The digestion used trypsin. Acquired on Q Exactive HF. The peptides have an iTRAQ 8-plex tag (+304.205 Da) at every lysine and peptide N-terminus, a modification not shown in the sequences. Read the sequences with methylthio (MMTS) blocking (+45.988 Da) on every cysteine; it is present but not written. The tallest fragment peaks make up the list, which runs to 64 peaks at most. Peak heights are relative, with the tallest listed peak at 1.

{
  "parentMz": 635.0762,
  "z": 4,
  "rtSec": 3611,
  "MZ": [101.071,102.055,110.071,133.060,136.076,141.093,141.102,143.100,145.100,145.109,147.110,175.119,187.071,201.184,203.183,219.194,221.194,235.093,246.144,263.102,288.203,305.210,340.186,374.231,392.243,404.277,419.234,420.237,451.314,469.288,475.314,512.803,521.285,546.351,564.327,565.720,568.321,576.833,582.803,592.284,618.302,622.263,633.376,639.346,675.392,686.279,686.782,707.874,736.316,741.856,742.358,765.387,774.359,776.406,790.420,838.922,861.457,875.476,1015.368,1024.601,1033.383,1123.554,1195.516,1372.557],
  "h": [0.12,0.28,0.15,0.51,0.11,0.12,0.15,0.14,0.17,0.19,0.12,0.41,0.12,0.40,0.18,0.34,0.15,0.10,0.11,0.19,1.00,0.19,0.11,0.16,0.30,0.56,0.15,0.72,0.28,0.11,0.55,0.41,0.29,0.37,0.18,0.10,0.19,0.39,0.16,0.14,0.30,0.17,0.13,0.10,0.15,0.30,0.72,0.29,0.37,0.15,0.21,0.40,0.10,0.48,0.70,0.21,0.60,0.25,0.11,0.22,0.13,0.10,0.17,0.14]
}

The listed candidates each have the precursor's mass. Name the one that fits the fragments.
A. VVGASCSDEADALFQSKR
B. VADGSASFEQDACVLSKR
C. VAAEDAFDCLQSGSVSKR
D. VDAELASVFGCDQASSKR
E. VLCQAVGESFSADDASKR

C fits best.

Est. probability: 99%
Explained peaks: 101.071 -> Q immonium, 102.055 -> E immonium, 175.119 -> y(1), 305.210 -> tag ion, 404.277 -> b(1), 469.288 -> y(6)++, 475.314 -> b(2), 512.803 -> y(7)++, 546.351 -> b(3), 568.321 -> y(8)-NH3++, 576.833 -> y(8)++, 633.376 -> y(9)++, 675.392 -> b(4), 707.874 -> y(10)++, 765.387 -> y(11)++, 790.420 -> b(5), 838.922 -> y(12)++, 861.457 -> b(6), 1024.601 -> y(7), 1123.554 -> b(8)